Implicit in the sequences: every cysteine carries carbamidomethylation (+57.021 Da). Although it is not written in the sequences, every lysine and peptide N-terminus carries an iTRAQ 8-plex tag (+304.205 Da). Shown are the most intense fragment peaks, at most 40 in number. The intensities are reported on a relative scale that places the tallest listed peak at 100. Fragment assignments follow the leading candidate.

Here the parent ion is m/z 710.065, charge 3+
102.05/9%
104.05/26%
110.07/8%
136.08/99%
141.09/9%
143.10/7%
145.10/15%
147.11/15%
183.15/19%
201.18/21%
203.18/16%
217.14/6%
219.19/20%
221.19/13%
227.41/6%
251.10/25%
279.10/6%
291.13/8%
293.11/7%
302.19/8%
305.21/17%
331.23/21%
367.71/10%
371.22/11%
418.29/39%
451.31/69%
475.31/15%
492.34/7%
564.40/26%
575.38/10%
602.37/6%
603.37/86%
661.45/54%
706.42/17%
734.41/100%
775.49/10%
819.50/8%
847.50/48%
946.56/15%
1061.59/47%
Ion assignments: 451.31 is y_1+, 564.40 is y_2+, 661.45 is y_3+, 331.23 is y_3++, 775.49 is y_4+, 418.29 is b_1+, 475.31 is b_2+, 603.37 is b_3+, 734.41 is b_4+, 847.50 is b_5+, 946.56 is b_6+, 1061.59 is b_7+, 575.38 is a_3+, 706.42 is a_4+, 819.50 is a_5+, 293.11 is internal YE, 102.05 is imm E, 104.05 is imm M, 136.08 is imm Y, 305.21 is intact tag
Proposed peptides:
  LGQMIVDYENPLK, probability 99%
Chemical formula: C82[13C]14H158N22[15N]2O27S; Monoisotopic mass: 2127.1859 Da; Intensity explained: 75%; Bonds covered: 11 of 12; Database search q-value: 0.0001; Precursor neutral mass: 2127.173 Da

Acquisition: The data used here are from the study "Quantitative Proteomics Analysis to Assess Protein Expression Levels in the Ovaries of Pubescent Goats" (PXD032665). Origin (species): Capra hircus. Sample details: strain: Anhui white goat; material: ovary; itraq mix: prepubertal and pubertal ovaries. For digestion, trypsin was used. Mass spectrometer: Q Exactive HF.